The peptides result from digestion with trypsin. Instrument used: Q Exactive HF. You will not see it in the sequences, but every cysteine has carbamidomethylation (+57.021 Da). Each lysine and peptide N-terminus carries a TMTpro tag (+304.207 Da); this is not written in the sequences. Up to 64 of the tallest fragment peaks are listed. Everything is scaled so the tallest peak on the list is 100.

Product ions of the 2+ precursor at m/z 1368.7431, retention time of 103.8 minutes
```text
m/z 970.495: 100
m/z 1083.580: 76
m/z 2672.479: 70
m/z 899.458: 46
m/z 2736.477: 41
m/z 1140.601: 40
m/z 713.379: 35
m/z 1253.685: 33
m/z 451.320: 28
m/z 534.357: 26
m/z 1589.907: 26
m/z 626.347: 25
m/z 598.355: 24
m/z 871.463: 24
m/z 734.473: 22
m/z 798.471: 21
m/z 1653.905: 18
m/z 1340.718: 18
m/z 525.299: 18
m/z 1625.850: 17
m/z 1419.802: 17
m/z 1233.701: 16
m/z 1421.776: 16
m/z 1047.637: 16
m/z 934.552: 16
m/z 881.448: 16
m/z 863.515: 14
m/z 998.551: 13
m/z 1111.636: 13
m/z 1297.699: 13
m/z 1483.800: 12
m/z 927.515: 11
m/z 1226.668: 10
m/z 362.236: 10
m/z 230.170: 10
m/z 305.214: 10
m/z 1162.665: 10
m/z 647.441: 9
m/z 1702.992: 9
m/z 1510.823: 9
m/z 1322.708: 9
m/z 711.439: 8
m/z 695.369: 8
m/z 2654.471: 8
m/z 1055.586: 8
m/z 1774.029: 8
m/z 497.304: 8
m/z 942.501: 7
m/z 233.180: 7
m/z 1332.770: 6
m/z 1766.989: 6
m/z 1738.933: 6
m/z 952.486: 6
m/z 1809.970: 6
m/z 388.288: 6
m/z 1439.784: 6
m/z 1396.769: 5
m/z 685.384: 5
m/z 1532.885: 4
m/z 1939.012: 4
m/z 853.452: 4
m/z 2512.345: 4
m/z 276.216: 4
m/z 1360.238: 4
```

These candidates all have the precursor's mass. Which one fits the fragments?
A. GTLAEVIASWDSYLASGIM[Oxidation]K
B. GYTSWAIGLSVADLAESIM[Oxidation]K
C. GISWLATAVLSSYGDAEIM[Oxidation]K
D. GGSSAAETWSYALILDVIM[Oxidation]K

Option B.

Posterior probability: 99%
Annotation:
- 451.320: y1
- 598.355: y2
- 711.439: y3
- 798.471: y4
- 927.515: y5
- 998.551: y6
- 1111.636: y7
- 1226.668: y8
- 1297.699: y9
- 1396.769: y10
- 1483.800: y11
- 1653.905: y13
- 1766.989: y14
- 362.236: b1
- 525.299: b2
- 626.347: b3
- 713.379: b4
- 899.458: b5
- 970.495: b6
- 1083.580: b7
- 1140.601: b8
- 1253.685: b9
- 1340.718: b10
- 1439.784: b11
- 1510.823: b12
- 1625.850: b13
- 1738.933: b14
- 1809.970: b15
- 1939.012: b16
- 534.357: y2-CH4SO
- 647.441: y3-CH4SO
- 734.473: y4-CH4SO
- 863.515: y5-CH4SO
- 934.552: y6-CH4SO
- 1047.637: y7-CH4SO
- 1162.665: y8-CH4SO
- 1233.701: y9-CH4SO
- 1332.770: y10-CH4SO
- 1419.802: y11-CH4SO
- 1532.885: y12-CH4SO
- 1589.907: y13-CH4SO
- 1702.992: y14-CH4SO
- 1774.029: y15-CH4SO
- 695.369: b4-H2O
- 881.448: b5-H2O
- 952.486: b6-H2O
- 1322.708: b10-H2O
- 1421.776: b11-H2O
- 497.304: a2
- 685.384: a4
- 871.463: a5
- 942.501: a6
- 1055.586: a7
- 1360.238: precursor-NH3^2
- 2736.477: precursor
- 305.214: intact tag